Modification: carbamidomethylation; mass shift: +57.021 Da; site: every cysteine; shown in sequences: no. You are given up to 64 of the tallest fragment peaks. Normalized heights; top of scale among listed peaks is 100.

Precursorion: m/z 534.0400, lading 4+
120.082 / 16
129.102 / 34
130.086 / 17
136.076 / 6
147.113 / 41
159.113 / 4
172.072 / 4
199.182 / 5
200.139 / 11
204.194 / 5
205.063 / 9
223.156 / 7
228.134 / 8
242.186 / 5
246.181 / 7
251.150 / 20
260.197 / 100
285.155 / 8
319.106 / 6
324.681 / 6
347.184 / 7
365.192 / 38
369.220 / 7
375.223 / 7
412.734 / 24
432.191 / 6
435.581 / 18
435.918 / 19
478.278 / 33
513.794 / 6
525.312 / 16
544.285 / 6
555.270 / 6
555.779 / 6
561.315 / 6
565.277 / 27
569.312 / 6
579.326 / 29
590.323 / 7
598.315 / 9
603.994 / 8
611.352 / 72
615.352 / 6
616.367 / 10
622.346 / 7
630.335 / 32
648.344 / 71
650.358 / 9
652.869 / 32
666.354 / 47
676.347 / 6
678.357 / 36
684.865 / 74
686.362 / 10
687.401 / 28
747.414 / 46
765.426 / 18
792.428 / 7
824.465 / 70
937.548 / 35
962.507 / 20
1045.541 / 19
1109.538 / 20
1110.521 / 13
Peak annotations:
y1 +K: 147.11
y2 +I: 260.20
y3 +D: 375.22
y5 +QL: 616.37
y6 +A: 687.40
y7 +H: 824.47
y7^2: 412.73
y8 +I: 937.55
y11^2 +GNI: 611.35
y12^2 +M(+15.99): 684.87
y16^3: 590.32
b2 +NL: 228.13
b3 +H: 365.19
b4 +L: 478.28
b5 +T: 579.33
b6 +S: 666.35
b7 +V: 765.43
y1-18: 129.10
y1-17: 130.09
y2-18: 242.19
y12-64^2: 652.87
b3-18: 347.18
b5-18: 561.32
b6-18: 648.34
b6-18^2: 324.68
b7-18: 747.41
a2: 200.14
int. GN: 172.07
int. M(+15.99)G: 205.06
int. LH-28: 223.16
int. LH: 251.15
int. GNI: 285.16
int. M(+15.99)GN: 319.11
int. M(+15.99)GNI: 432.19
Suggested sequence: NLHLTSVM(+15.99)GNIIHAQLDIK
Est. probability: 99%
PTMs: oxidation on M8
Mass error: -4.8 ppm
Backbone bonds with an ion: 14 of 18
Protein: Histone-lysine N-methyltransferase SETD1A (SETD1A, O15047)
Residues: 154-172
Protein's organism: Homo sapiens

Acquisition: Source organism: Homo sapiens. Sample details: run type: fraction series; strain: HEK293; material: cells; dose: 250 µg peptide; fraction: 04. Proteins were cut into peptides with trypsin. Spectra were acquired by HCD fragmentation.